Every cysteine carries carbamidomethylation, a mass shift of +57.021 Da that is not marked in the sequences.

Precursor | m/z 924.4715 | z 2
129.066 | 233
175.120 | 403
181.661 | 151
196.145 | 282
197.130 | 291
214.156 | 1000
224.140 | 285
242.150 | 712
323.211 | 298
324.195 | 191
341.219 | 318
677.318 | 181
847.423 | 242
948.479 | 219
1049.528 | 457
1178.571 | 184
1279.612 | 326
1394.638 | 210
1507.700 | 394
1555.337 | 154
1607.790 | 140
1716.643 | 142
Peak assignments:
y1	175.120
y7	677.318
y9	847.423
y10	948.479
y11	1049.528
y12	1178.571
y13	1279.612
y14	1394.638
y15	1507.700
b2	242.150
b3	341.219
b2-H2O	224.140
b3-H2O	323.211
b3-NH3	324.195
a2	214.156
Call: QIVLDTETTGLSAATGDR - 99%
Modified residues: none; Molecular formula: C76H130N22O31; Calculated mass: 1846.9272 Da; Error: +0.7 ppm; Intensity explained: 80%; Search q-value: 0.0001; Protein: DNA polymerase III subunit epsilon (dnaQ, Q0K8W5); Position in protein: 6-23; Species: Cupriavidus necator; Order not shown by the fragments: Q1-I2, G10-L11, S12-D17

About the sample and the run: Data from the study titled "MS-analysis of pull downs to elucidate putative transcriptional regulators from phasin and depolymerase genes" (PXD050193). Taxonomy: Cupriavidus necator H16. Experimental condition: strain: Re2058/pCB113 (derived from H16); material: promoter pull-down eluate from crude protein extract; medium: mineral salts medium with canola oil and urea; treatment: promoter DNA pull-down. Peptides were generated by digestion with trypsin. Acquired on Q Exactive HF. Where isotope peaks gave a fragment's charge, it was converted to its singly charged m/z.